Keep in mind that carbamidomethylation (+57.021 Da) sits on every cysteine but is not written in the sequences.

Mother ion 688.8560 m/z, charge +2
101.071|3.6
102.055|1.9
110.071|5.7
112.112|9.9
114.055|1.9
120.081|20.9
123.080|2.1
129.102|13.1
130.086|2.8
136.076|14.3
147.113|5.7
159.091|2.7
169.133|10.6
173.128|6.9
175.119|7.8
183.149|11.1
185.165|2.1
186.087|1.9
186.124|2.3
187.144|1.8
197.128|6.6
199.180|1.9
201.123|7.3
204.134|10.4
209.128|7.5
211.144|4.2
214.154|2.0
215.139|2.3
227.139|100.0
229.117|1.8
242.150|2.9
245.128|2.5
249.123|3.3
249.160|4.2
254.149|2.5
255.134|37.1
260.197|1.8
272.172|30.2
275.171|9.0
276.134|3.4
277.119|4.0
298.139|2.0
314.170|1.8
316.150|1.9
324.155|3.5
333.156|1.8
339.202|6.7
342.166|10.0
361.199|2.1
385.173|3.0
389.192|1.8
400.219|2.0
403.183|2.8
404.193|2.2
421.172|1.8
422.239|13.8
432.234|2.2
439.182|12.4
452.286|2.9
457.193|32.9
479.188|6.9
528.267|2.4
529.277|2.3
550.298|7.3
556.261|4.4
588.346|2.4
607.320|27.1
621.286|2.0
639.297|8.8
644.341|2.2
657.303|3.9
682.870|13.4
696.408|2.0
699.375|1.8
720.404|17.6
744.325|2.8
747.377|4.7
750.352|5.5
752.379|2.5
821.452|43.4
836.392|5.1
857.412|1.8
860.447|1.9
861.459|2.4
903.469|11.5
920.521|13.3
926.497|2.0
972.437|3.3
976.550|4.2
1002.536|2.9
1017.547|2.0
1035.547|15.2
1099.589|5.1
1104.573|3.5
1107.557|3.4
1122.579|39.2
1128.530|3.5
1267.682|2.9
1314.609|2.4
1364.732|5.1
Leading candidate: [Delta:H(2)C(2)]-DLSDVTLGQFAGK, 80% / something unlisted, 20%
Neutral mass: 1375.697 Da
Fragment annotation: 227.139 (a2), 821.452 (y8), 1122.579 (y11), 255.134 (b2), 457.193 (b4), 607.320 (y6), 120.081 (immonium F), 720.404 (y7), 1035.547 (y10), 422.239 (y4), 920.521 (y9), 129.102 (y1-H2O), 439.182 (b4-H2O), 204.134 (y2), 342.166 (b3), 275.171 (y3), 639.297 (b6-H2O), 550.298 (y5), 201.123 (int(LS)), 173.128 (int(LS-CO)), 197.128 (int(TL-H2O)), 147.113 (y1), 556.261 (b5), 657.303 (b6), 101.071 (immonium Q), 1104.573 (y11-H2O), 324.155 (b3-H2O), 276.134 (int(QF)), 130.086 (y1-NH3), 403.183 (int(SDVT)), 752.379 (b7-H2O), 528.267 (a5), 215.139 (int(TL)), 186.124 (y2-H2O), 404.193 (int(GQFA)), 400.219 (int(TLGQ)), 298.139 (int(LSD-H2O)), 114.055 (a1), 186.087 (int(GQ)), 316.150 (int(LSD)), 333.156 (int(GQF)), 187.144 (int(TL-CO)), 314.170 (a3)

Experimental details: Digestion was done with trypsin. The measurements used Orbitrap Exploris 480 as the mass spectrometer and HCD for fragmentation.